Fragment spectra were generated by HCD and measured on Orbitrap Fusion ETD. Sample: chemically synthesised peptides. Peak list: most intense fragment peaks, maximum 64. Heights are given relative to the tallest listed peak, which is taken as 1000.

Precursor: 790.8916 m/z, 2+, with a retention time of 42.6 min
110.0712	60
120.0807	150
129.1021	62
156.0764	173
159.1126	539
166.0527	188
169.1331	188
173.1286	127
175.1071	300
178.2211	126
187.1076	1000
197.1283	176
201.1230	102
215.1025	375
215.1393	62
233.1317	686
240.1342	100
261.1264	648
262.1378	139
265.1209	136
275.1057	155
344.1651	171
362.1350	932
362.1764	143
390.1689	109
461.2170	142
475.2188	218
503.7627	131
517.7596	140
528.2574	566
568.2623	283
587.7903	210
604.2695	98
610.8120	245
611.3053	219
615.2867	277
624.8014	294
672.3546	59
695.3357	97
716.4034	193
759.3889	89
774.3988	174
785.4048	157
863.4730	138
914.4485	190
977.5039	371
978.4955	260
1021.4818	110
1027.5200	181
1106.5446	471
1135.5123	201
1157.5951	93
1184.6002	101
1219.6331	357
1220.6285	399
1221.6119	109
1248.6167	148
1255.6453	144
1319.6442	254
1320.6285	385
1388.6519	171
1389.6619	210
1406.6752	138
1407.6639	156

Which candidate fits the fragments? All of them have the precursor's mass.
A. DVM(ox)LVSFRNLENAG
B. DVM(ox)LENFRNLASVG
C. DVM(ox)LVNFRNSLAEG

B (DVM(ox)LENFRNLASVG). Matched b and y ions per candidate: 8 for A, 18 for B and 5 for C.

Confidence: 99%
Interpreted peaks:
- immonium F, 120.08
- y2, 175.11
- a2, 187.11
- b2, 215.10
- internal M(ox)L-28, 233.13
- internal M(ox)L, 261.13
- y3, 262.14
- b3, 362.14
- internal M(ox)LE, 390.17
- b4, 475.22
- b9^2, 568.26
- b5, 604.27
- b10^2, 624.80
- b12-17^2, 695.34
- y7, 716.40
- y8, 863.47
- y9, 977.50
- y9+i, 978.50
- b8, 1021.48
- y10, 1106.54
- b9, 1135.51
- b10-64, 1184.60
- y11, 1219.63
- y11+i, 1220.63
- y11+2i, 1221.61
- b10, 1248.62
- b11-64, 1255.65
- b11, 1319.64
- b11+i, 1320.63
- b12-18, 1388.65
- b12-17, 1389.66
- b12, 1406.68
- b12+i, 1407.66